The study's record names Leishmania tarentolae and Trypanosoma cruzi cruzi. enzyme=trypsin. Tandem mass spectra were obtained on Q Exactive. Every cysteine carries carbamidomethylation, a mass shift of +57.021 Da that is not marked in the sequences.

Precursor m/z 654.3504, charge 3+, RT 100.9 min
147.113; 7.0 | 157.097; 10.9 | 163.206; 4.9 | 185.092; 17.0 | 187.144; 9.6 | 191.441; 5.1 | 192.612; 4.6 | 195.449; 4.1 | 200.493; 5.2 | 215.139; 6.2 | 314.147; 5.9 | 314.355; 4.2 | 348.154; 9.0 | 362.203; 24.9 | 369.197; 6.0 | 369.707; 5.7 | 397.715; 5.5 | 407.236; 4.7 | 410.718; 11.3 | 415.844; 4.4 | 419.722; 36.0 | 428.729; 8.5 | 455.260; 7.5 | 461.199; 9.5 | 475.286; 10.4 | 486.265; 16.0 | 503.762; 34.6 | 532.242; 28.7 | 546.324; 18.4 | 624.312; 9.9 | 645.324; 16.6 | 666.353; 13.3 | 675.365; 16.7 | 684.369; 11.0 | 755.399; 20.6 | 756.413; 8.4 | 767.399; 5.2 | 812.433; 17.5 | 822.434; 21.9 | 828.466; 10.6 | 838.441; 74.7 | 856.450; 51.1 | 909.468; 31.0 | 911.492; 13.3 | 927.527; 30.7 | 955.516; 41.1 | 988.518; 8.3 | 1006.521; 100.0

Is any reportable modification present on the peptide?
Modifications to report: none.

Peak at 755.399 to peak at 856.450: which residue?
They sit 101.051 apart, and that matches threonine (T) (residue mass 101.048).

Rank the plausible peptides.
TLRDPTATVPSFEAISQK
Estimated confidence: almost certain, 99%

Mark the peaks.
147.113: y1, 157.097: int(PS-CO), 185.092: int(PS), 187.144: a2, 215.139: b2, 348.154: int(FEA), 362.203: y3, 369.197: b7-H2O^2, 419.722: b8-H2O^2, 428.729: b8^2, 461.199: int(PSFE), 475.286: y4, 486.265: b4, 503.762: y9^2, 532.242: int(PSFEA), 546.324: y5, 645.324: int(PSFEAI), 666.353: b6-H2O, 675.365: y6, 684.369: b6, 755.399: b7, 822.434: y7, 838.441: b8-H2O, 856.450: b8, 909.468: y8, 927.527: a9, 955.516: b9, 1006.521: y9

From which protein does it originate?
Uncharacterized protein (C3747_136g108, A0A2V2W9E3, Trypanosoma cruzi), residues 312 to 329 (not unique: other genes encoding it, 1).